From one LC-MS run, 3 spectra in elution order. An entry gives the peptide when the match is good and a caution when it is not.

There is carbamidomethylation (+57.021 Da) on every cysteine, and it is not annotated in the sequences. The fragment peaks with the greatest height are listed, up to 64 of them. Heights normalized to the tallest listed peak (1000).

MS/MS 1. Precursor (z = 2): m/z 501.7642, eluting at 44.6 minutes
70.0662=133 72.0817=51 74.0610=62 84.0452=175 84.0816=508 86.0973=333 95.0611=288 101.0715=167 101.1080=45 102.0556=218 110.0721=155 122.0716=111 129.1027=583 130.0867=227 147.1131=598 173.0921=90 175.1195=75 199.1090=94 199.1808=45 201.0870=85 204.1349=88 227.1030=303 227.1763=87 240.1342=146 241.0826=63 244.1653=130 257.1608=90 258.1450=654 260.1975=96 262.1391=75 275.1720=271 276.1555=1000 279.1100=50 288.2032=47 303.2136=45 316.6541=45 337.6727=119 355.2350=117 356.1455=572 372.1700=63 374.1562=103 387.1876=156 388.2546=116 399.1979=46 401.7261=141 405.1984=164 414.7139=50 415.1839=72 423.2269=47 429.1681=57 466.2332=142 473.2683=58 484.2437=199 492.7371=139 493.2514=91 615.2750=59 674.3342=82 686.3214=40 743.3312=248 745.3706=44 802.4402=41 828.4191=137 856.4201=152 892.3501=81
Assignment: AEEREQIK
Chance of being right: 0.50
Alternatives: none
Annotation:
147.1131 y1
260.1975 y2
388.2546 y3
802.4402 y6
401.7261 y6++
201.0870 b2
615.2750 b5
743.3312 b6
372.1700 b6++
856.4201 b7
129.1027 y1-H2O
130.0867 y1-NH3
173.0921 a2
828.4191 a7
493.2514 p-NH3++
84.0452 immonium E-H2O
84.0816 immonium K-NH3
86.0973 immonium L/I
101.0715 immonium Q
101.1080 immonium K
102.0556 immonium E

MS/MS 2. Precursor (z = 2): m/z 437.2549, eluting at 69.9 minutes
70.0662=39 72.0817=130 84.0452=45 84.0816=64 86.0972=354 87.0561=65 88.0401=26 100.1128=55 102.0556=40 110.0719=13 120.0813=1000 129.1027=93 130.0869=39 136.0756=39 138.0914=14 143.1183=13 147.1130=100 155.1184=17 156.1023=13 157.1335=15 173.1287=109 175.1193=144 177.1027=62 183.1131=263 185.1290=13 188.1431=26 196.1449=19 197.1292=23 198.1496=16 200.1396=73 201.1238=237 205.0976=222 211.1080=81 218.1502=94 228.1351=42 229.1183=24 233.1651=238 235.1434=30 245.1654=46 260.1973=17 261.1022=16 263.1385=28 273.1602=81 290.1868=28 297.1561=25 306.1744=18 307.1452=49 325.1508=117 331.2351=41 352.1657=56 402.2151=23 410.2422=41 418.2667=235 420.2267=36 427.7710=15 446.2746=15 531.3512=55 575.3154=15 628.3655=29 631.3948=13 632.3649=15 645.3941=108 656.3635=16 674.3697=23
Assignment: EVNISLAK
Chance of being right: 0.99
Alternatives: none
Bond coverage: 6 of 7
Annotation:
147.1130 y1
218.1502 y2
331.2351 y3
418.2667 y4
531.3512 y5
645.3941 y6
229.1183 b2
656.3635 b6
129.1027 y1-H2O
130.0869 y1-NH3
200.1396 y2-H2O
628.3655 y6-NH3
211.1080 b2-H2O
325.1508 b3-H2O
102.0556 a1
201.1238 a2
72.0817 immonium V
84.0452 immonium E-H2O
84.0816 immonium K-NH3
86.0972 immonium L/I
87.0561 immonium N

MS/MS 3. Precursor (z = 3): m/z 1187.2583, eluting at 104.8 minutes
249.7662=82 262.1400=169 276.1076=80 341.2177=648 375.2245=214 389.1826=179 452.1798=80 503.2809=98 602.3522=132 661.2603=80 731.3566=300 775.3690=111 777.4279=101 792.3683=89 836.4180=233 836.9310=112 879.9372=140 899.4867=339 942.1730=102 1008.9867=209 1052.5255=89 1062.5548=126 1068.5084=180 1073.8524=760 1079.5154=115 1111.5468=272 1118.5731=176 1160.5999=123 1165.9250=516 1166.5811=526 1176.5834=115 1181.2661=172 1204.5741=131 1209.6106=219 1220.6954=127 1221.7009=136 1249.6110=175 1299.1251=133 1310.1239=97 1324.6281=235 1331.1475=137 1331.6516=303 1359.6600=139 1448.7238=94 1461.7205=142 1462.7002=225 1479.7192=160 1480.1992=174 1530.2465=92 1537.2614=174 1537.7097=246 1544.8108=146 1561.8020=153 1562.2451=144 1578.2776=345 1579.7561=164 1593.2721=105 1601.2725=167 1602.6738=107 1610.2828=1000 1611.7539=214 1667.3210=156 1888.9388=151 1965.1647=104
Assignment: NLIPPAFRPLM(+15.99)YDEQSPIHDFYPAEVQLDK
Chance of being right: 0.90
Alternatives: none
Bond coverage: 14 of 29
Annotation:
262.1400 y2
375.2245 y3
503.2809 y4
602.3522 y5
899.4867 y8
1062.5548 y9
1209.6106 y10
1324.6281 y11
1461.7205 y12
731.3566 y12++
836.4180 y14++
879.9372 y15++
1610.2828 y27++
1073.8524 y27+++
1111.5468 y28+++
341.2177 b3
1544.8108 b13
1888.9388 b16
1118.5731 b19++
1249.6110 b21++
1331.1475 b22++
1479.7192 b25++
1593.2721 b27++
1578.2776 y27-CH4SO++
1601.2725 y27-H2O++
1165.9250 p-CH4SO+++
1181.2661 p-H2O+++
1331.6516 b22++ iso1

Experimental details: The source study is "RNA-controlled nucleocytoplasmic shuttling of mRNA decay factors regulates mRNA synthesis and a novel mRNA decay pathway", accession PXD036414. The biological material was derived from Saccharomyces cerevisiae. The study asks how nucleocytoplasmic shuttling of the yeast mRNA decay factor Xrn1, imported by the karyopherin Kap120 through two nuclear localization sequences, controls mRNA synthesis and decay. Proteomics runs profile the interactome of FLAG-tagged Xrn1 purified from yeast. Digested with trypsin. Recorded with HCD fragmentation (instrument: Q Exactive).